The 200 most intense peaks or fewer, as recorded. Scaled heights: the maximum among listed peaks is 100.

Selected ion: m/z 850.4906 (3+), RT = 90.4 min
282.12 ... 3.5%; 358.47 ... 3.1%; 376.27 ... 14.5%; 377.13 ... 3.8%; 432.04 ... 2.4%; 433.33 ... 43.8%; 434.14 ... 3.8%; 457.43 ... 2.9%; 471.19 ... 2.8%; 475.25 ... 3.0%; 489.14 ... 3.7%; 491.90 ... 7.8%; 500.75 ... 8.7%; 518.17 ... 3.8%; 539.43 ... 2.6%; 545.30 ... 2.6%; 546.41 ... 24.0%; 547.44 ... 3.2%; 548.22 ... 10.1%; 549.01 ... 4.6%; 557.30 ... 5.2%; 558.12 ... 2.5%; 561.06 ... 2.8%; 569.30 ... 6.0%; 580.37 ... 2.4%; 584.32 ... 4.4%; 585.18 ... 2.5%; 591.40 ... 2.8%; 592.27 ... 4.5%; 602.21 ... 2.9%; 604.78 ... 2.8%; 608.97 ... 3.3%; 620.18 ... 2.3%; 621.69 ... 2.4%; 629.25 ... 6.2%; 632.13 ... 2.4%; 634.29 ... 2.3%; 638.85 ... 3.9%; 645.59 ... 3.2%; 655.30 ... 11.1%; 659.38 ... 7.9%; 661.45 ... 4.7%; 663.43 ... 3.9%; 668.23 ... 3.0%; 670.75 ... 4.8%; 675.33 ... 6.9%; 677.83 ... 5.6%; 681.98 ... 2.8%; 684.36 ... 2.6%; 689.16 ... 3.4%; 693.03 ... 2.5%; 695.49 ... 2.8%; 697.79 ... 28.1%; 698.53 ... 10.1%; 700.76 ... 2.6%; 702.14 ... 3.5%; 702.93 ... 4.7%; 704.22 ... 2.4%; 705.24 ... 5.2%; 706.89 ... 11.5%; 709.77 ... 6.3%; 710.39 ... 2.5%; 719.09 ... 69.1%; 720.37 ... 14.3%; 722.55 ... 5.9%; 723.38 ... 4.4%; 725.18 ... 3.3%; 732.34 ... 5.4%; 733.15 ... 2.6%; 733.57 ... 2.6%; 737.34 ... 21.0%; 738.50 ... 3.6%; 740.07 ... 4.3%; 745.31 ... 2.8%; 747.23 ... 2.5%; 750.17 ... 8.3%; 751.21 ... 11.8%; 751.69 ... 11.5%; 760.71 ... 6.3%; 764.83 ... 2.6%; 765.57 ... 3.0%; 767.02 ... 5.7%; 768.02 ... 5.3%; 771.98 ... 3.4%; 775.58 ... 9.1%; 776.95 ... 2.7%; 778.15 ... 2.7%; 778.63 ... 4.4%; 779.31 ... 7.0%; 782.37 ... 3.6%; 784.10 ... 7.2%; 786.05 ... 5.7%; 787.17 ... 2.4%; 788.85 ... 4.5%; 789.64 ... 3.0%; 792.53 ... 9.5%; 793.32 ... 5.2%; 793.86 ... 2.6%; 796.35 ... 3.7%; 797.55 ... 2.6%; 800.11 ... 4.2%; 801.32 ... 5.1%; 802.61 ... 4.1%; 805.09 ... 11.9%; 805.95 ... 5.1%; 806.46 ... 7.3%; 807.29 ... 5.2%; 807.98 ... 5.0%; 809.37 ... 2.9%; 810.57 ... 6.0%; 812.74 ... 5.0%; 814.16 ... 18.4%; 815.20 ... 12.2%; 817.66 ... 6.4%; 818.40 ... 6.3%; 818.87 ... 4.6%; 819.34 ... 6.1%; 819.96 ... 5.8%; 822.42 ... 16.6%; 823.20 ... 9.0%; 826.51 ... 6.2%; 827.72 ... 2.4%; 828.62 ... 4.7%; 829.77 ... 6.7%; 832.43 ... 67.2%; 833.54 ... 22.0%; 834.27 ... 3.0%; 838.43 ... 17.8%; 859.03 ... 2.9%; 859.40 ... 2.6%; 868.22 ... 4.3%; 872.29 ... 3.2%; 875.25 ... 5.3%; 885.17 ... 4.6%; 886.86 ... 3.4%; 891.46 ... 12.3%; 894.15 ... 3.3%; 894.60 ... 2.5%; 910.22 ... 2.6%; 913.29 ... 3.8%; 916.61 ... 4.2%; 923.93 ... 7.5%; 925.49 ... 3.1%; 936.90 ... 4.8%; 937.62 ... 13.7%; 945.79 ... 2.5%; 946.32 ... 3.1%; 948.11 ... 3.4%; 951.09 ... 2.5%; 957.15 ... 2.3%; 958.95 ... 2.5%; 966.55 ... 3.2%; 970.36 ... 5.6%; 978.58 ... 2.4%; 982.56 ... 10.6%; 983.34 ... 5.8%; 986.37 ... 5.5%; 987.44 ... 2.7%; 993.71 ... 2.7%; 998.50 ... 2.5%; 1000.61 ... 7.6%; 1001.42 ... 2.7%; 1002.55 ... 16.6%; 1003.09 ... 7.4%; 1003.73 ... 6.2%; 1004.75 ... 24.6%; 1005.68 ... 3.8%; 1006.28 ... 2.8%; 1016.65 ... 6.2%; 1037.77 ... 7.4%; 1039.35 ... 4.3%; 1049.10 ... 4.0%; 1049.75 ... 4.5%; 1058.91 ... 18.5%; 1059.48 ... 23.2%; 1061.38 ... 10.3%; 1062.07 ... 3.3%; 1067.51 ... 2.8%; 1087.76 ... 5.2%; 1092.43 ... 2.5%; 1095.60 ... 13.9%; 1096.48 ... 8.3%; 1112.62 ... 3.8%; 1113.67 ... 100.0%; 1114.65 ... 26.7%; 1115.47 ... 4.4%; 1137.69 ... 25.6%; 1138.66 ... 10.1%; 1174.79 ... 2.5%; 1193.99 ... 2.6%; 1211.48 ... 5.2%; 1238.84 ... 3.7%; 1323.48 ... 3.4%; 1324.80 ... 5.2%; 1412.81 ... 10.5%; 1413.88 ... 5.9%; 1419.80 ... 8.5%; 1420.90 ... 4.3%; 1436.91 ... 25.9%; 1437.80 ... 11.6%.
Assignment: [TMT6plex]-QLLAEESLPTTPFSFILGK[TMT6plex]
Match probability: 99%
Molecular formula: C114[13C]8H195N23[15N]2O33 | Calculated monoisotopic mass: 2548.4558 Da | Precursor mass error: -2.3 ppm | Explained intensity: 33% | Bond coverage: 7 of 18 | Source protein: WD repeat-containing protein 75 (Wdr75, Q3U821) | Species: Mus musculus | Neutral mass: 2548.450 Da
Fragment matches:
376.27,y1
377.13,y1+i
433.33,y2
434.14,y2+i
546.41,y3
547.44,y3+i
706.89,b11(2+)
719.09,y11(2+)
775.58,y12(2+)
982.56,b7-18
1000.61,b7
1001.42,b7+i
1002.55,b16(2+)
1059.48,b17(2+)
1095.60,b8-18
1096.48,b8-18+i
1113.67,b8
1114.65,b8+i
1137.69,y8
1138.66,y8+i
1238.84,y9
1412.81,b11
1413.88,b11+i
1419.80,y11-17
1420.90,y11-17+i
1436.91,y11
1437.80,y11+i

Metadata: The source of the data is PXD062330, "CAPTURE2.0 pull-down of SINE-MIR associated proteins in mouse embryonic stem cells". Species sampled: Mus musculus. Digested with trypsin. Instrument: Orbitrap Eclipse, CID. The fragment scans are low resolution (about ±0.5 m/z).